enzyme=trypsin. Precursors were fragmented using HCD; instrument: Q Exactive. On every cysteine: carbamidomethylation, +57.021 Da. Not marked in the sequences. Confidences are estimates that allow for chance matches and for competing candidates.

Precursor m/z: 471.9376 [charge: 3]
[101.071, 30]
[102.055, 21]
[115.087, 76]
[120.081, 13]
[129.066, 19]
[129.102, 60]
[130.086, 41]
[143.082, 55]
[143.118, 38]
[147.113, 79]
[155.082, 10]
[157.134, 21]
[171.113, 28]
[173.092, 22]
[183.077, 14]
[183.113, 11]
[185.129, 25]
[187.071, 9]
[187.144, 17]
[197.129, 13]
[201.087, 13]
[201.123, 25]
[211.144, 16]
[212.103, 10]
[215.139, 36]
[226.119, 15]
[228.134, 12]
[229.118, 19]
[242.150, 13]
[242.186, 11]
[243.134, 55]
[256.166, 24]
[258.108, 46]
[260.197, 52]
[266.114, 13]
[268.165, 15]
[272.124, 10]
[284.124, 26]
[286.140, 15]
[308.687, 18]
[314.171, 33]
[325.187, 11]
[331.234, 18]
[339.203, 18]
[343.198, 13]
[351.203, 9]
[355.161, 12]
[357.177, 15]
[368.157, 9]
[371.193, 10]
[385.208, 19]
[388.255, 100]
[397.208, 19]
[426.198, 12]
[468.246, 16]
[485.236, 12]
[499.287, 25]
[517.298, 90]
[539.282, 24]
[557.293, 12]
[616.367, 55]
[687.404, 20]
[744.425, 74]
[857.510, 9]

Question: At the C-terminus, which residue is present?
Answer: K, that is, lysine.

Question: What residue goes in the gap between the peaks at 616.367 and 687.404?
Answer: The peaks are 71.037 apart, matching alanine (A) with residue mass 71.037.

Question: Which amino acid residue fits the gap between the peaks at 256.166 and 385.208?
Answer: They sit 129.042 apart, and that matches glutamate (E) (residue mass 129.043).

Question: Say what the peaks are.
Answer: y1 = 147.113, y2 = 260.197, y3 = 331.234, y4 = 388.255, y5 = 517.298, y6 = 616.367, y6++ = 308.687, y7 = 687.404, y8 = 744.425, y9 = 857.510, b2 = 143.082, b3 = 256.166, b4 = 385.208, b6 = 557.293, y1-H2O = 129.102, y1-NH3 = 130.086, y2-H2O = 242.186, y5-H2O = 499.287, b6-H2O = 539.282, a2 = 115.087, int GA-CO = 101.071, int GA = 129.066, int LG-CO = 143.118, int AT-H2O = 155.082, int AL-CO = 157.134, int LG = 171.113, int AT = 173.092, int EA-H2O = 183.077, int AL = 185.129, int EG = 187.071, int TL-CO = 187.144, int TL-H2O = 197.129, int EA = 201.087, int VE-CO = 201.123, int TL = 215.139, int GAV = 228.134, int VE = 229.118, int LGA = 242.150, int LE = 243.134, int EGA = 258.108, int VEG = 286.140, int ALE = 314.171, int ATLG = 343.198, int GAVE = 357.177, int EGAL = 371.193, imm(E) = 102.055

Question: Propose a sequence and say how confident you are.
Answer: AALEATLGAVEGALK
Confidence in the match: near certain
Close rivals: -

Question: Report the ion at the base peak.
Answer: That's y4 at m/z 388.255, in other words the last 4 residues (GALK), charge 1+.

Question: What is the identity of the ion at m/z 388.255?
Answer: What appears at m/z 388.255 is y4, namely the last 4 residues (GALK), charge 1+.